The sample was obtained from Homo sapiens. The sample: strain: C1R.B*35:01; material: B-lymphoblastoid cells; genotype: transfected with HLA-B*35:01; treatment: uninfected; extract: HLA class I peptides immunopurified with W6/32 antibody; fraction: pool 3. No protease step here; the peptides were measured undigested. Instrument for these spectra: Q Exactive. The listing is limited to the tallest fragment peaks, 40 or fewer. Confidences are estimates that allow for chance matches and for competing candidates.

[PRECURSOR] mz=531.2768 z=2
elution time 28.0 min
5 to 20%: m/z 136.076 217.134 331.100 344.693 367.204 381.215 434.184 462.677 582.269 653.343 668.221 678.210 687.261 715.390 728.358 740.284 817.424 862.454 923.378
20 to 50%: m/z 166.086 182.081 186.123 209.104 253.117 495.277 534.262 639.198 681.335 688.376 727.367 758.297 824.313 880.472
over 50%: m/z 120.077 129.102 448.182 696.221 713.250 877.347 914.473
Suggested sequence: FPEHAVKAY
Confidence in the match: confident
Competing matches: n/a
Theoretical neutral mass: 1060.5342 Da | Intensity explained: 32% | Backbone bonds with an ion: 7 of 8 | Protein's organism: Homo sapiens | Order not fixed by the main ion series: H4-A5
Annotation:
136.076 immonium Y
182.081 y1+
217.134 a2+
253.117 y2+
344.693 y6++
381.215 y3+
582.269 b5+
653.343 a6+
681.335 b6+
688.376 y6+
817.424 y7+
862.454 b8-H2O+
880.472 b8+
914.473 y8+